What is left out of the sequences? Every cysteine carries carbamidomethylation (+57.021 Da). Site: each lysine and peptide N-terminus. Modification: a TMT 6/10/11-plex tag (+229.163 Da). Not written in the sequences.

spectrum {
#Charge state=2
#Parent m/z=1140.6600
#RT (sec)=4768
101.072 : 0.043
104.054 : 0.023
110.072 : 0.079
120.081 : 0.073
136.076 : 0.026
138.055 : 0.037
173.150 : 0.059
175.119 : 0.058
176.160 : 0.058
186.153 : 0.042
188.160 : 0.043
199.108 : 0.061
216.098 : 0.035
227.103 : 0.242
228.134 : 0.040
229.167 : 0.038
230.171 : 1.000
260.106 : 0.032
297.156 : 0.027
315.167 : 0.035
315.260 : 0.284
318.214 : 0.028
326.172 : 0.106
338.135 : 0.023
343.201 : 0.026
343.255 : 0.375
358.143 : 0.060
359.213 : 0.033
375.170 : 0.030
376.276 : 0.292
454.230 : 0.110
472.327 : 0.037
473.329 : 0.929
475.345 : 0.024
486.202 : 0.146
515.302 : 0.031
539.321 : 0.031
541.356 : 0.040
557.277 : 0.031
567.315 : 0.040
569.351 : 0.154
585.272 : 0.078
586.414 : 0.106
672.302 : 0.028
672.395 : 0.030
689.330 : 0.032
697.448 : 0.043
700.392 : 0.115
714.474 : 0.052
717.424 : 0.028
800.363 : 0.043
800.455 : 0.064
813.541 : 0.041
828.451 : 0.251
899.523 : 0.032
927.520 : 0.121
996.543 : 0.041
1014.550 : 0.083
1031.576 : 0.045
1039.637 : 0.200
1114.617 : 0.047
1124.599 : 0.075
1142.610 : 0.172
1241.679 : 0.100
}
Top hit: LPEMQVSQVPEVQLPK
Confidence in the match: 99%
Modified residues: only the fixed ones
Molecular formula: C97[13C]8H176N22[15N]2O29S
Calculated monoisotopic mass: 2279.2965 Da
Bond coverage: 13 of 15
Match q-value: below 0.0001
Organism: Mus musculus
Interpreted peaks:
* 101.07 = imm Q
* 104.05 = imm M
* 199.11 = internal PE-CO
* 216.10 = internal SQ
* 227.10 = internal PE
* 228.13 = internal QV
* 230.17 = cleaved tag
* 260.11 = internal MQ
* 297.16 = internal QVS-H2O
* 315.17 = internal QVS
* 315.26 = a1
* 326.17 = internal VPE
* 343.26 = b1
* 358.14 = internal PEM
* 376.28 = y1
* 454.23 = internal QVPE
* 473.33 = y2
* 486.20 = internal PEMQ
* 541.36 = a3
* 567.32 = internal PEVQL
* 569.35 = b3
* 585.27 = internal PEMQV
* 586.41 = y3
* 672.30 = internal PEMQVS
* 672.40 = a4
* 697.45 = y4-NH3
* 700.39 = b4
* 714.47 = y4
* 800.46 = a5
* 813.54 = y5
* 828.45 = b5
* 899.52 = a6
* 927.52 = b6
* 996.54 = b7-H2O
* 1014.55 = b7
* 1039.64 = y7
* 1114.62 = a8
* 1124.60 = b8-H2O
* 1142.61 = b8
* 1241.68 = b9

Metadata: The specimen is from Mus musculus. Enzyme used for proteolysis: trypsin. Instrument: Q Exactive HF.